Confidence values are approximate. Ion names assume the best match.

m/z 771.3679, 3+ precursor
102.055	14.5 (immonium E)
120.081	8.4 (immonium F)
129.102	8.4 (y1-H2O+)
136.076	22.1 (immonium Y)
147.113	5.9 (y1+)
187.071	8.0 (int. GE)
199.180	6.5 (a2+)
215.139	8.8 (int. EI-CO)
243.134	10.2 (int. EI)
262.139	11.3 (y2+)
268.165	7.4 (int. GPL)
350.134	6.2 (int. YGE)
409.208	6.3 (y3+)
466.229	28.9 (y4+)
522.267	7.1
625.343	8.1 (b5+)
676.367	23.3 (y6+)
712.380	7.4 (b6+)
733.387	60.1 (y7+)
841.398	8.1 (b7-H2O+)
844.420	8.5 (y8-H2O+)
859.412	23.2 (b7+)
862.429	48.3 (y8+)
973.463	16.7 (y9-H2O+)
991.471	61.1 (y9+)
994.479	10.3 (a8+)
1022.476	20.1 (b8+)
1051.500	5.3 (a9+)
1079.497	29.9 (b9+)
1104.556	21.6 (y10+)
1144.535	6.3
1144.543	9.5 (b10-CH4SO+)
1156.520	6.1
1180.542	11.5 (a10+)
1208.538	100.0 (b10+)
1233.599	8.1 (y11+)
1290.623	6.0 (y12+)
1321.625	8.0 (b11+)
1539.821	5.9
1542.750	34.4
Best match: LLNHFSM(+15.99)YGEIEEGPLGFDK (0.99)
Modifications: oxidation on M7
Molecular formula: C105H154N24O33S
Error: -0.5 ppm
Backbone bonds with an ion: 14 of 19
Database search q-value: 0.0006
Precursor neutral mass: 2311.082 Da

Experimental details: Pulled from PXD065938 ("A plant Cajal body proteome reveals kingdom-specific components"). The sample material stems from Nicotiana benthamiana. Formaldehyde-fixed leaves; FANS then FAPS of CoilinA-GFP particles, ultracentrifugation; or TurboID biotin labelling with streptavidin enrichment. SDS-PAGE in-gel digestion, C18 StageTips; nanoLC-MS/MS on Exploris 480 (top20 HCD) or Q Exactive HF (top7). Sample details: material: leaf nuclear fractions and isolated Cajal bodies; extract: fluorescence-activated sorted nuclei and particles, crosslink reversed; method: label-free, Orbitrap Exploris 480, top20 HCD; pooled peak list. Proteolysis: trypsin. Fragment peaks have been charge-reduced to 1+ wherever their charge could be determined.